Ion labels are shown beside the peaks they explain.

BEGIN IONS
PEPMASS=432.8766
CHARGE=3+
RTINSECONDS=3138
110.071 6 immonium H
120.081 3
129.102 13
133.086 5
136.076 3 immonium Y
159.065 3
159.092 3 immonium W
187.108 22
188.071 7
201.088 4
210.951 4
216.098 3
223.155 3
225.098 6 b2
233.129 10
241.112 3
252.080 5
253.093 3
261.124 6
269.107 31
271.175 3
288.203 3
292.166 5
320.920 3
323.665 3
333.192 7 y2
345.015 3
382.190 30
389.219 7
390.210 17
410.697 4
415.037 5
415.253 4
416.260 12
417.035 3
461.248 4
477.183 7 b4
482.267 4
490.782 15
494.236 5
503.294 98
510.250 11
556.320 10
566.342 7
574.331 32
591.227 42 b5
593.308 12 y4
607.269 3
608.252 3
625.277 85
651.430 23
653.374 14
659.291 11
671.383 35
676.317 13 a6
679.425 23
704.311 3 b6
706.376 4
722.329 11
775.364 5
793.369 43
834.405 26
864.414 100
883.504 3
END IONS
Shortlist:
#1 SHDHNIPYKW (prob. 0.90)
PTMs: none | Formula: C60H81N17O16 | Calculated monoisotopic mass: 1295.6047 Da | Mass error: +2.5 ppm | Backbone bonds with an ion: 5 of 9 | Source protein: Protein-tyrosine kinase 6 (PTK6, Q13882) | Location: 344-353 | Protein's organism: Homo sapiens | Observed mass: 1295.608 Da | Order not fixed by the main ion series: S1-H2, D3-H4, P7-Y8, K9-W10
Further peaks fit a co-eluting peptide: MHIQDPASQRL (3+, m/z 432.56): b2 269.107, y2 288.203, b3 382.190, y3 416.260, y4 503.294, b4 510.250, y5 574.331, b5 625.277, y6 671.383, b6 722.329, b7 793.369

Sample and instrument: Species: Homo sapiens. The sample: material: primary tumor tissue (colon); clinical group: colorectal adenocarcinoma; extract: HLA class I peptides (W6/32 immunoprecipitation). Enzyme field: none; sample not digested. Analysis was carried out on Orbitrap Ascend.